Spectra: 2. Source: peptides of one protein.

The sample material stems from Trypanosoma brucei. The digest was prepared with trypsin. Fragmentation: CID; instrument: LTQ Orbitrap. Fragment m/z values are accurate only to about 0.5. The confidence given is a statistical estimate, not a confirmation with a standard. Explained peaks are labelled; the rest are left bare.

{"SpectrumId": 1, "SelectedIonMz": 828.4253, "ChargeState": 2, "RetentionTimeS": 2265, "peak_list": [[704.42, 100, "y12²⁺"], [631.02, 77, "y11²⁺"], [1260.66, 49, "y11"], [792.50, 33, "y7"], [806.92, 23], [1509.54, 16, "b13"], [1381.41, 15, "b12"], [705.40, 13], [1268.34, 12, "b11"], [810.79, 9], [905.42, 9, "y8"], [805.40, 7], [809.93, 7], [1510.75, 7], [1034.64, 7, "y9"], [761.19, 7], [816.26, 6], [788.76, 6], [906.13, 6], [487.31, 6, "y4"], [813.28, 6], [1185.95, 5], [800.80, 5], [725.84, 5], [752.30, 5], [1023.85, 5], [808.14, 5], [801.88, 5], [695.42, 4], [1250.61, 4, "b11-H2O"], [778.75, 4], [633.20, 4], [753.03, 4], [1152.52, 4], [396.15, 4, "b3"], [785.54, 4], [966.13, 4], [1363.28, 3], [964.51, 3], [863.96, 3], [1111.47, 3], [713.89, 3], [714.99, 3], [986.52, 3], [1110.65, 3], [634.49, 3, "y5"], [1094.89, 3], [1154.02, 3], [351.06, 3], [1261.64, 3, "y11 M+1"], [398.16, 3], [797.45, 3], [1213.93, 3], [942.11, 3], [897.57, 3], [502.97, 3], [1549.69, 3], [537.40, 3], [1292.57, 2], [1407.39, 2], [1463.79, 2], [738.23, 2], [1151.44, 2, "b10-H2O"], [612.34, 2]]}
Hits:
1. TFFPEEISAM(+15.99)VLQK, probability 99%

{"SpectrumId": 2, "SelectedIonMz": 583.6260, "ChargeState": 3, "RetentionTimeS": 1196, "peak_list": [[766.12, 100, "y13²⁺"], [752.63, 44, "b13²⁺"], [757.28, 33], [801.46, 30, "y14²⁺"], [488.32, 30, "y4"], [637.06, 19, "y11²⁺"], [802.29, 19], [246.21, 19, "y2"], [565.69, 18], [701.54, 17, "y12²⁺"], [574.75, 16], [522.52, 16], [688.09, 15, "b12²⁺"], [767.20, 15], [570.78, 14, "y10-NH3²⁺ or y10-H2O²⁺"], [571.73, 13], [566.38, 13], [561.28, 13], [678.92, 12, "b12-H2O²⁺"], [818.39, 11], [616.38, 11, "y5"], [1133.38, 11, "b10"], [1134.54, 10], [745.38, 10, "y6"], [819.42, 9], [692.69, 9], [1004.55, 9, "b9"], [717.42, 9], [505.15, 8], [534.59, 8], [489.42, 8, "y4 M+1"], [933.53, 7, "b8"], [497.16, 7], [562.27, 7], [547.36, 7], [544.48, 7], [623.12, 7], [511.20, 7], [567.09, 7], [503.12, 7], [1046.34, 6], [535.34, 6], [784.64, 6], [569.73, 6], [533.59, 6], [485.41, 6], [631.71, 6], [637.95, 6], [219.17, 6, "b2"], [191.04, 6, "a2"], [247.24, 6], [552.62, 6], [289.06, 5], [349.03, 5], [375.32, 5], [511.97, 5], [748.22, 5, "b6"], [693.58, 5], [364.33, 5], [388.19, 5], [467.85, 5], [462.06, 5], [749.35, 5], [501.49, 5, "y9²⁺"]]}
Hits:
1. FAEEDRANAEKIEAR, probability 99%

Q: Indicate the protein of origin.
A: Heat shock 70 kDa protein, putative (Tb07.29K4.620, Q57VR7).

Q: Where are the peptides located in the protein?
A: TFFPEEISAMVLQK (112-125), FAEEDRANAEKIEAR (525-539).

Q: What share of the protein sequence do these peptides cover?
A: The protein has 639 residues and they cover 29 of them (5%).